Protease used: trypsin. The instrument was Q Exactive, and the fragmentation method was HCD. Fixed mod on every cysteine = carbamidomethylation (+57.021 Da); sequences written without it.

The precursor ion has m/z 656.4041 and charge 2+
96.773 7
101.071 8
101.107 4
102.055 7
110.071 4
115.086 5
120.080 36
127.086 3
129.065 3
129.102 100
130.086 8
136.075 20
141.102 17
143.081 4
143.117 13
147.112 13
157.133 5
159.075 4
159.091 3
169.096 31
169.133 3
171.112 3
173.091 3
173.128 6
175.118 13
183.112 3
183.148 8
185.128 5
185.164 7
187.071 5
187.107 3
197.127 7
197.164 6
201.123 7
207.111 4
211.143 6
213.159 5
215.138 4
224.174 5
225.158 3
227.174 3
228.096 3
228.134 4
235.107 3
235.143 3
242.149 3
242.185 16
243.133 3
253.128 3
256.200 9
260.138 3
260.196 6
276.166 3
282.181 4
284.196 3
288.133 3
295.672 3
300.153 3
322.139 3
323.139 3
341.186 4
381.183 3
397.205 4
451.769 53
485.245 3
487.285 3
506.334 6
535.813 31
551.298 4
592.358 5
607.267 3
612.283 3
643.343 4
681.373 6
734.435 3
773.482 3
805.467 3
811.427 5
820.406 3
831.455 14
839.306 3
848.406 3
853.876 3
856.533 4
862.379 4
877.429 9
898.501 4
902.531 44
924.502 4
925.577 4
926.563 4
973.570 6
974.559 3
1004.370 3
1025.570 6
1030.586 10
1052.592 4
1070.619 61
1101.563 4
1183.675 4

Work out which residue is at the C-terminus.
Lysine (K).

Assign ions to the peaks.
101.107 → a1
120.080 → Imm-F
129.102 → y1-H2O
130.086 → y1-NH3
147.112 → y1
224.174 → b2-H2O
225.158 → b2-NH3
242.185 → b2
260.196 → y2
282.181 → internal LPA
300.153 → internal ALD
397.205 → internal PALD
451.769 → y8²⁺
487.285 → y9²⁺
506.334 → y4
535.813 → y10²⁺
592.358 → y11²⁺
643.343 → internal PALDFV
734.435 → y6
902.531 → y8
973.570 → y9
1070.619 → y10

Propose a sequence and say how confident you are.
#1 KLPAPALDFVLK | confident, 99%

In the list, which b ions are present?
b2.